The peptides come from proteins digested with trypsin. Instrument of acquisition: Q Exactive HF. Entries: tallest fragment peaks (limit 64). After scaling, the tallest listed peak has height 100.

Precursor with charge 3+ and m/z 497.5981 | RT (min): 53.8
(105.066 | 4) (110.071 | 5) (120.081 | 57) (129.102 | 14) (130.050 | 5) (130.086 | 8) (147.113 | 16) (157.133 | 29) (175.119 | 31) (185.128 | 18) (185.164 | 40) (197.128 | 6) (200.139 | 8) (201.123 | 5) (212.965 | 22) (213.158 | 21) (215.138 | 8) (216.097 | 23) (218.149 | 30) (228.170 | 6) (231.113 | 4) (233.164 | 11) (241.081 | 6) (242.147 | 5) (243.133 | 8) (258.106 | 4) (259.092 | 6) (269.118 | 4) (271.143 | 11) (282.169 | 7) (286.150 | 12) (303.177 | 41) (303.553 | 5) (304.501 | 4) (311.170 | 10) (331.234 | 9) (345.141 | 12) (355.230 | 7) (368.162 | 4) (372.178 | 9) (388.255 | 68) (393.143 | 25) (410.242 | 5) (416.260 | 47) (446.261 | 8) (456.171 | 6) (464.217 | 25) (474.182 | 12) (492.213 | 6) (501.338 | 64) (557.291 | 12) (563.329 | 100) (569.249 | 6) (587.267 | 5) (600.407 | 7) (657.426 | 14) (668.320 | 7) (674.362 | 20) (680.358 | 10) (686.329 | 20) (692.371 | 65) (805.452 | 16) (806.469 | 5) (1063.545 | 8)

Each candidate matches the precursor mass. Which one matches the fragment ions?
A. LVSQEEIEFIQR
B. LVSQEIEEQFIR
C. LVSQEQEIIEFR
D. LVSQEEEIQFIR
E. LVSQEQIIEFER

The answer is LVSQEEIEFIQR, option A.

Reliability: firm
Ions assigned:
* 120.08 = imm(F)
* 175.12 = y(1)
* 185.16 = a(2)
* 213.16 = b(2)
* 215.14 = int EI-CO
* 216.10 = int SQ
* 241.08 = int EE-H2O
* 242.15 = int IQ
* 243.13 = int EI
* 258.11 = int QE
* 259.09 = int EE
* 282.17 = y(4) 2+
* 286.15 = y(2)-NH3
* 303.18 = y(2)
* 345.14 = int SQE
* 372.18 = int EEI
* 410.24 = b(4)-H2O
* 416.26 = y(3)
* 474.18 = int SQEE
* 557.29 = b(5)
* 563.33 = y(4)
* 668.32 = b(6)-H2O
* 674.36 = y(5)-H2O
* 680.36 = y(11)-H2O 2+
* 686.33 = b(6)
* 692.37 = y(5)
* 805.45 = y(6)
* 1063.55 = y(8)